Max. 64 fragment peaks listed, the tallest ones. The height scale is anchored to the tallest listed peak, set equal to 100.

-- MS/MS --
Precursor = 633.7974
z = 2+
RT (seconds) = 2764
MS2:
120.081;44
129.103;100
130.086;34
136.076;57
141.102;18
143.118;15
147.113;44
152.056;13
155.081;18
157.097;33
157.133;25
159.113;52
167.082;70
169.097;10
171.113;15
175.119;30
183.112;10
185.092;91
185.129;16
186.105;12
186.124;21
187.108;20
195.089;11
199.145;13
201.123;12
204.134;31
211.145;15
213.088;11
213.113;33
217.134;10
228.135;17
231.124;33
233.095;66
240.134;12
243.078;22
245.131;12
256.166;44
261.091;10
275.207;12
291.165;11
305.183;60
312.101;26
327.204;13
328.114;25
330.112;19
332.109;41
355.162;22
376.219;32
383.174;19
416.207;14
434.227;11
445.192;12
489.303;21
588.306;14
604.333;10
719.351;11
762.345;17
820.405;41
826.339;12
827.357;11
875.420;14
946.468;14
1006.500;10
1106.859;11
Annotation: {"147.113": "y1 +K", "204.134": "y2 +G", "305.183": "y3 +T", "376.219": "y4 +A", "489.303": "y5 +L", "604.333": "y6 +D", "719.351": "y7 +D", "820.405": "y8 +T", "1006.500": "y10 +SV", "261.091": "b2 +EM", "129.103": "y1-H2O", "130.086": "y1-NH3", "186.124": "y2-H2O", "187.108": "y2-NH3", "243.078": "b2-H2O", "330.112": "b3-H2O", "233.095": "a2", "332.109": "internal TDD", "445.192": "internal TDDL"}
Proposed peptide: EMSVTDDLATGK [99%]
Mods: none
Molecular formula: C51H87N13O22S
Calculated monoisotopic mass: 1265.5809 Da
Share of listed intensity explained: 38%
Backbone bonds with an ion: 9 of 11
Species: Proteus mirabilis
Observed mass: 1265.580 Da
Probably mixed in: GVVAINM[+15.9949]MEGTK (2+, m/z 633.32): b2 157.097, b3 256.166, b4 327.204, y4 434.227, y7 826.339

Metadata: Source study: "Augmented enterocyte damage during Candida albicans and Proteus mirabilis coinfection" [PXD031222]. The study's record names Candida albicans and Proteus mirabilis HI4320. The study asks why coinfection of enterocytes with Candida albicans and Proteus mirabilis causes more host cell damage than either microbe alone. For proteomics, P. mirabilis was grown in plain cell culture medium (KBM) or in Candida-conditioned KBM (CCM) for 5 h. Bacterial pellets (proteome) and supernatants (secretome) were analysed to compare hemolysin HpmA abundance. The proteins were cleaved with trypsin. The instrument used was Q Exactive HF.